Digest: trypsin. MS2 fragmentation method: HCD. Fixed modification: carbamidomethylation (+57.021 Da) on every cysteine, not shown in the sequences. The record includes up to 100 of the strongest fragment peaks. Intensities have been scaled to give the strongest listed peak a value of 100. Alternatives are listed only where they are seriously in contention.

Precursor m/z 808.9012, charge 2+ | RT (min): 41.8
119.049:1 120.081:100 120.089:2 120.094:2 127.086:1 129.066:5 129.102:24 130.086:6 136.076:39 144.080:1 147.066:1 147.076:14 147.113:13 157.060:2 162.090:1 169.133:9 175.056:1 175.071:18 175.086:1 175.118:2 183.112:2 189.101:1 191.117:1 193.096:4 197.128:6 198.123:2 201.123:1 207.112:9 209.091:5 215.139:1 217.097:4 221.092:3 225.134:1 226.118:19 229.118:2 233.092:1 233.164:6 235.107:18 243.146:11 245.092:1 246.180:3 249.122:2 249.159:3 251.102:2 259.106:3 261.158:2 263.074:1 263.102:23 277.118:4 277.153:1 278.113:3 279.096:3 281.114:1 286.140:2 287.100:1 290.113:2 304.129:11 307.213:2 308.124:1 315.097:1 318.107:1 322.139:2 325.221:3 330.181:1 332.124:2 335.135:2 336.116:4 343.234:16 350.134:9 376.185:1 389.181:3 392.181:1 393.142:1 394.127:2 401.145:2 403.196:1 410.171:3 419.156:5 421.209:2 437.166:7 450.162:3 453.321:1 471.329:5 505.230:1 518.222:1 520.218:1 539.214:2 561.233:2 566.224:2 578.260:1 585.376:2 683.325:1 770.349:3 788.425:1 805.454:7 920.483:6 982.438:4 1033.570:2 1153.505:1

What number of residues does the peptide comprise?
The peptide is 14 residues long.

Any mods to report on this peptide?
Modifications to report: none.

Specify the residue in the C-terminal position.
K = lysine.

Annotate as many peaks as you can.
147.11 -> y1 +K | 246.18 -> y2 +V | 343.23 -> y3 +P | 471.33 -> y4 +K | 585.38 -> y5 +N | 805.45 -> y7 +GY | 920.48 -> y8 +D | 1033.57 -> y9 +I | 175.07 -> b2 +SS | 322.14 -> b3 +F | 437.17 -> b4 +D | 129.10 -> y1-H2O | 130.09 -> y1-NH3 | 325.22 -> y3-H2O | 453.32 -> y4-H2O | 788.43 -> y7-NH3 | 157.06 -> b2-H2O | 304.13 -> b3-H2O | 419.16 -> b4-H2O | 566.22 -> b5-H2O | 147.08 -> a2 | 169.13 -> internal PV-CO | 193.10 -> internal GY-CO | 197.13 -> internal PV | 201.12 -> internal ID-CO | 207.11 -> internal SF-CO | 217.10 -> internal SF-H2O | 221.09 -> internal GY | 229.12 -> internal ID | 233.16 -> internal FI-CO | 235.11 -> internal SF | 243.15 -> internal NK | 261.16 -> internal FI | 263.10 -> internal FD | 278.11 -> internal YN | 286.14 -> internal IDG | 332.12 -> internal SFD-H2O | 335.14 -> internal GYN | 336.12 -> internal DGY | 350.13 -> internal SFD | 376.19 -> internal DFI | 410.17 -> internal FDF | 450.16 -> internal DGYN | 120.08 -> Imm-F | 136.08 -> Imm-Y

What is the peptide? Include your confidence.
SSFDFIDGYNKPVK (confidence 0.99)

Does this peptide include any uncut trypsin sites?
None were missed.

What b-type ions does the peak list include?
b2, b3 and b4.